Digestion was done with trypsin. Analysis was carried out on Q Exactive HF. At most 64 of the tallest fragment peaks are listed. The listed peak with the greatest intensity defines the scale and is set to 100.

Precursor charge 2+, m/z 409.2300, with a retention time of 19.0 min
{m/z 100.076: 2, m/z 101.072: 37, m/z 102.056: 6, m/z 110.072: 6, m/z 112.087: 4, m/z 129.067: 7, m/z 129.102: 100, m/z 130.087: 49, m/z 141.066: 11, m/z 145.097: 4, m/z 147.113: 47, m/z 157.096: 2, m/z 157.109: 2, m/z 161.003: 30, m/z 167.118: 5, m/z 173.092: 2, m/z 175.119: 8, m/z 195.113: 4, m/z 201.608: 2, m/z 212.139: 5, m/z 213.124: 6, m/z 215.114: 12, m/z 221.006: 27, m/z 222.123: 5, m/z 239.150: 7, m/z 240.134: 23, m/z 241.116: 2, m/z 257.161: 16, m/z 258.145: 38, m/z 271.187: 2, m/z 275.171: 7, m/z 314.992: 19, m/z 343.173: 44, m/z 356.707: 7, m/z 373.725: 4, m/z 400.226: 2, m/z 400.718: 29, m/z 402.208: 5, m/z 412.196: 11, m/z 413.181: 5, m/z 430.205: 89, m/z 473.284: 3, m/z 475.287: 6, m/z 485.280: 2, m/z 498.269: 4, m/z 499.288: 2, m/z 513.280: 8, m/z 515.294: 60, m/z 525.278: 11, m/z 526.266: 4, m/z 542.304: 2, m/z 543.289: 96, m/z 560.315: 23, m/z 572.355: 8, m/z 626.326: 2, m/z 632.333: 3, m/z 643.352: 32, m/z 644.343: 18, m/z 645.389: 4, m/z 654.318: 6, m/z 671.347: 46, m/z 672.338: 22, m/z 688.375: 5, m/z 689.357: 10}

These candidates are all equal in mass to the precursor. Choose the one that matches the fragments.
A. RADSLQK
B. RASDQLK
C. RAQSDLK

Candidate A. b and y ions matched in the spectrum: 7 for A, 3 for B and 3 for C.

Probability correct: 0.95
Assignments: 101.072 Imm-Q, 112.087 Imm-R-NH3, 129.102 y(1)-H2O, 130.087 y(1)-NH3, 147.113 y(1), 257.161 y(2)-H2O, 258.145 y(2)-NH3, 275.171 y(2), 343.173 b(3), 400.226 p-H2O^2, 400.718 p-NH3^2, 402.208 a(4), 412.196 b(4)-H2O, 413.181 b(4)-NH3, 430.205 b(4), 475.287 y(4), 515.294 a(5), 525.278 b(5)-H2O, 526.266 b(5)-NH3, 543.289 b(5), 643.352 a(6), 654.318 b(6)-NH3, 671.347 b(6)